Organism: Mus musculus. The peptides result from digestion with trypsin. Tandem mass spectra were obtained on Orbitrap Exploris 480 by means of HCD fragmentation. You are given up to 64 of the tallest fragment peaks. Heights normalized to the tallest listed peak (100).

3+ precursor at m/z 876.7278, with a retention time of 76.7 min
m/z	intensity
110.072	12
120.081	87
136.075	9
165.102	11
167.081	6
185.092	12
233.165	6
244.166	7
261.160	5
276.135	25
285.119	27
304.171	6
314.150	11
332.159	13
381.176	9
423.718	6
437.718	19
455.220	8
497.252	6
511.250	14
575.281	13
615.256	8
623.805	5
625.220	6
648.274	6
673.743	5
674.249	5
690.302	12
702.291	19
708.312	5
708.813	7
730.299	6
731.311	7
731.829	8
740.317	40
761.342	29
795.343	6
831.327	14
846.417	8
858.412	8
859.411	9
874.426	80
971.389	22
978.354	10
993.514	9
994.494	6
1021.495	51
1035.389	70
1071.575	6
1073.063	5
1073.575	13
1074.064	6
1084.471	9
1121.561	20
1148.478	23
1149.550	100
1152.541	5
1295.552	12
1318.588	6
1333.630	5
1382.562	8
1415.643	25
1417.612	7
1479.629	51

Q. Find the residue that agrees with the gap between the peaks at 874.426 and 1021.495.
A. The observed gap, 147.069, agrees with the residue mass of phenylalanine (F), 147.068.

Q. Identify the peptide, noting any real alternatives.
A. FRC(+57.02)PEALFQPSFLGM(+15.99)ESC(+57.02)GIHE
Match probability: 99%

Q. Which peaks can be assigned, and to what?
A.
110.072 Imm-H
120.081 Imm-F
167.081 int(PS-H2O)
185.092 int(PS)
233.165 int(LF-CO)
261.160 int(LF)
276.135 int(FQ)
285.119 y2
314.150 int(PSF-H2O)
332.159 int(PSF)
381.176 b6++
437.718 b7++
455.220 y4
511.250 b8++
575.281 b9++
615.256 y5
623.805 b10++
648.274 y11++
690.302 b5
702.291 y6
731.311 y13-H2O++
740.317 y13++
761.342 b6
795.343 y14-H2O++
831.327 y7
874.426 b7
971.389 y9-CH4SO
978.354 y8
1021.495 b8
1035.389 y9
1084.471 y10-CH4SO
1121.561 a9
1148.478 y10
1149.550 b9
1295.552 y11
1333.630 b11
1382.562 y12
1479.629 y13

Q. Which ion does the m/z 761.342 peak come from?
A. The annotation at m/z 761.342 is b6, which stands for the first 6 residues (FRCPEA), charge 1+.

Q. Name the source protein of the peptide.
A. Actin, cytoplasmic 2 (Actg1, P63260), residues 255 to 276 (other genes whose proteins hold it: 1).

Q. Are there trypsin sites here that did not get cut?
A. 1 left uncut: after R2.

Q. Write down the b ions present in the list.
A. b5, b6, b7, b8, b9, b10 and b11.